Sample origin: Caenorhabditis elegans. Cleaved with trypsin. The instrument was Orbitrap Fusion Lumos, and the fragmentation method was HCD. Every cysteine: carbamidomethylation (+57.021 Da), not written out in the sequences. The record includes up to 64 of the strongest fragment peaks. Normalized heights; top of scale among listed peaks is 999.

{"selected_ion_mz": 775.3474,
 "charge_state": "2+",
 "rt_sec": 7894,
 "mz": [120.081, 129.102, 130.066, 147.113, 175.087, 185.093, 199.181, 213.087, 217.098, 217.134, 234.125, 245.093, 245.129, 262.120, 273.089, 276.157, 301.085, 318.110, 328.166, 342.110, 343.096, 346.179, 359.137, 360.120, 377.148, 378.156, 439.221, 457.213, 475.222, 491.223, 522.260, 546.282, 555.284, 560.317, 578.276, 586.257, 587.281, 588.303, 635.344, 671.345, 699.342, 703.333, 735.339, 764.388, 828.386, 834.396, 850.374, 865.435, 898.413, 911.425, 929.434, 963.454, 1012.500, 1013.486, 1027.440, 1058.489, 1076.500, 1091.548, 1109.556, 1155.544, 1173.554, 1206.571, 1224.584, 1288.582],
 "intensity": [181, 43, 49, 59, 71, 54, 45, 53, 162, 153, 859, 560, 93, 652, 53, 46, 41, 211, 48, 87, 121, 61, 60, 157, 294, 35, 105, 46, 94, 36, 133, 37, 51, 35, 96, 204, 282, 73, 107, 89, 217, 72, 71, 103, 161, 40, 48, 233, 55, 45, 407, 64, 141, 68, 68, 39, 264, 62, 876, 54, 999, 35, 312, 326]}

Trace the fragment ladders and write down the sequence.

A neutral mass of 1548.680 Da follows from the precursor at m/z 775.3474 with charge 2+.

y ions in order from the C-terminus, measured from water plus a proton (19.018):
y1 147.113: +128.095 = K
y2 276.157: +129.044 = E
y3 439.221: +163.064 = Y
y4 586.257: +147.036 = M(+15.99)
y5 699.342: +113.085 = L/I
y6 828.386: +129.044 = E
y7 929.434: +101.048 = T
y8 1076.500: +147.066 = F
y9 1173.554: +97.054 = P
y10 1288.582: +115.028 = D
From the last y ion up to MH+: 261.11 = a gap consistent with F + N

b-ion ladder, read starting at the N-terminus, from a single proton (1.007):
b2 262.120: +261.113 = a gap consistent with F + N
b3 377.148: +115.028 = D

These steps get as far as <gap 261.113>DPFTELM(ox)YEK, leaving the gaps open. Leu and Ile weigh the same, so both are written L.

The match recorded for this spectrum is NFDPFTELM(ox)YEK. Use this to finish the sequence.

261.113 = NF (calculated 261.111)
Peptide mass: 1548.681 Da (calculated).

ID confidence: firm
Assigned peaks: 120.081 F immonium, 129.102 y1-H2O+, 147.113 y1+, 185.093 DP-CO internal, 213.087 DP internal, 217.134 PF-CO internal, 234.125 a2+, 245.093 b2-NH3+, 245.129 PF internal, 262.120 b2+, 276.157 y2+, 328.166 PFT-H2O internal, 346.179 PFT internal, 359.137 b3-H2O+, 360.120 b3-NH3+, 377.148 b3+, 439.221 y3+, 475.222 PFTE internal, 491.223 TELM(ox) internal, 522.260 y4-CH4SO+, 555.284 y9-CH4SO++, 578.276 y9-H2O++, 586.257 y4+, 587.281 y9++, 588.303 PFTEL internal, 635.344 y5-CH4SO+, 699.342 y5+, 735.339 PFTELM(ox) internal, 764.388 y6-CH4SO+, 828.386 y6+, 865.435 y7-CH4SO+, 911.425 y7-H2O+, 929.434 y7+, 1012.500 y8-CH4SO+, 1058.489 y8-H2O+, 1076.500 y8+, 1109.556 y9-CH4SO+, 1155.544 y9-H2O+, 1173.554 y9+, 1224.584 y10-CH4SO+, 1288.582 y10+